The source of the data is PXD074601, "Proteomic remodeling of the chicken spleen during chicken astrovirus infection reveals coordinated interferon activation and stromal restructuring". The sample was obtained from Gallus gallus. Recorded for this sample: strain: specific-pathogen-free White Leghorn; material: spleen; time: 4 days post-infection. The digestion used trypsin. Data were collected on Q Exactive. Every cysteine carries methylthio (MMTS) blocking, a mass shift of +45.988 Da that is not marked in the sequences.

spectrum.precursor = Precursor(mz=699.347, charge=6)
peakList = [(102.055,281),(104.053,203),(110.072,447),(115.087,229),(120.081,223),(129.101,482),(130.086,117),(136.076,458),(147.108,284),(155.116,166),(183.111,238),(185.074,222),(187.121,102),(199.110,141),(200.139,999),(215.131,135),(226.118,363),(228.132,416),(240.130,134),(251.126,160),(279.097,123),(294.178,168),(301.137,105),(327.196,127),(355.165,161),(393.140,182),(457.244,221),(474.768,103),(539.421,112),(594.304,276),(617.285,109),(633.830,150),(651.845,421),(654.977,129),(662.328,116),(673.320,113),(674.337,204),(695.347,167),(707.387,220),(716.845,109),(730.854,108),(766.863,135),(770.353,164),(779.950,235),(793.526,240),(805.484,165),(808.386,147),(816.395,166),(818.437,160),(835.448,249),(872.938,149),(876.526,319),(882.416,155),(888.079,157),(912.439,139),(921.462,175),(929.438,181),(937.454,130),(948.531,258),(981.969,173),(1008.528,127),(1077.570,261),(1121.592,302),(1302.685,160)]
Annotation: y2 at 294.178; y3 at 457.244; y4 at 594.304; y5 at 707.387; y6 at 835.448; y7 at 948.531; y7++ at 474.768; y8 at 1077.570; y10 at 1302.685; y10++ at 651.845; y16++ at 981.969; y16+++ at 654.977; b2 at 228.132; b11++ at 662.328; b12++ at 730.854; y1-H2O at 129.101; y1-NH3 at 130.086; y13-H2O++ at 816.395; a2 at 200.139; int. PQ at 226.118; E immonium at 102.055; M immonium at 104.053; H immonium at 110.072; F immonium at 120.081; Y immonium at 136.076
Likeliest peptide: NLVQDKDHIMEHLEGVIEKPESEMSPQELQLHYFK (confidence 90%)
Matched intensity: 52%
Backbone bonds with an ion: 12 of 34
Protein: Multiple coagulation factor deficiency 2 (MCFD2, Q5ZJB5)
Location: 41-75
Precursor neutral mass: 4190.038 Da
Stretches of unproven order: N1-L2, V3-E11, L13-K19, P20-S25, P26-Q27, F34-K35